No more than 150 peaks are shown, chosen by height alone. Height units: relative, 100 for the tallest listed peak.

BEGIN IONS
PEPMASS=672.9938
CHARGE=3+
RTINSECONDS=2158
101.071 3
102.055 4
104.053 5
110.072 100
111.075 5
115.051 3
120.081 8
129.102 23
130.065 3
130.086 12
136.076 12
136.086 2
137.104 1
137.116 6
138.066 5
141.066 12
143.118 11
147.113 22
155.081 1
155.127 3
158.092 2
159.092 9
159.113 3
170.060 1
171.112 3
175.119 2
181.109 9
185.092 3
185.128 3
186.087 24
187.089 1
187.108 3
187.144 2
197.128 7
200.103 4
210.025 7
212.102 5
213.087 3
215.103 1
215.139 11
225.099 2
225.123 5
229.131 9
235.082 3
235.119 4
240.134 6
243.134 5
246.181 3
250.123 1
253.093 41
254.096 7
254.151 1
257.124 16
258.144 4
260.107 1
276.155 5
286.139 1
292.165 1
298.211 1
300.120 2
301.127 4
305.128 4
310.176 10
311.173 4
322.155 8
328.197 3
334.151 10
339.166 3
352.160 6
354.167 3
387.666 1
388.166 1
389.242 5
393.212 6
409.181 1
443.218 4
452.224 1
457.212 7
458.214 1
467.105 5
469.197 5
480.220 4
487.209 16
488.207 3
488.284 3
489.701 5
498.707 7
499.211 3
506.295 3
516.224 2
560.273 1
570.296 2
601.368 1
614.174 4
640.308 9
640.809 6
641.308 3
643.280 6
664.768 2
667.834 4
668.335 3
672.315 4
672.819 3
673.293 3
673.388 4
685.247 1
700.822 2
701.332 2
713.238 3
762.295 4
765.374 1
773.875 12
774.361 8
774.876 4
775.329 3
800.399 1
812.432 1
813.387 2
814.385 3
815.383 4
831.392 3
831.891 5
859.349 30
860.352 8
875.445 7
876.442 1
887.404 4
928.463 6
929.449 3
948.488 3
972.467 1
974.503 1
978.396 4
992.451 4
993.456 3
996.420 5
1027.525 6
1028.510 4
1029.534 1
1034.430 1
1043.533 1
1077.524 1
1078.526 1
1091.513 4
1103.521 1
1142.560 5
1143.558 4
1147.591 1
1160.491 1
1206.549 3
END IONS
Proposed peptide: GGAAVDPDSGLEHS(fo)AHVLEK (80%) / something else (20%)
Neutral mass: 2015.960 Da
Explained peaks: 147.113 y1, 276.155 y2, 389.242 y3, 948.488 y8, 1077.524 y9, 667.834 y12++, 773.875 y14++, 831.392 y15++, 115.051 b2, 186.087 b3, 257.124 b4, 1206.549 b13, 129.102 y1-H2O, 130.086 y1-NH3, 258.144 y2-H2O, 158.092 a3, 229.131 a4, 200.103 internal GAA, 286.139 internal AVD, 300.120 internal PDS, 102.055 imm. E, 110.072 imm. H, 111.075 imm. H isotope, 187.089 b3 isotope, 668.335 y12++ isotope, 831.891 y15++ isotope, 1078.526 y9 isotope

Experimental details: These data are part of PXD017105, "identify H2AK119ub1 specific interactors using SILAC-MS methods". Sample organism: Homo sapiens. The sample: strain: HEK293T; material: nuclear extract pull-down; extract: mononucleosome pull-down, in-gel digest; bait: H2AK119ub1 mononucleosome and unmodified H2A mononucleosome mixed. Digested with trypsin. Fragmentation was carried out by HCD, with Q Exactive as the instrument.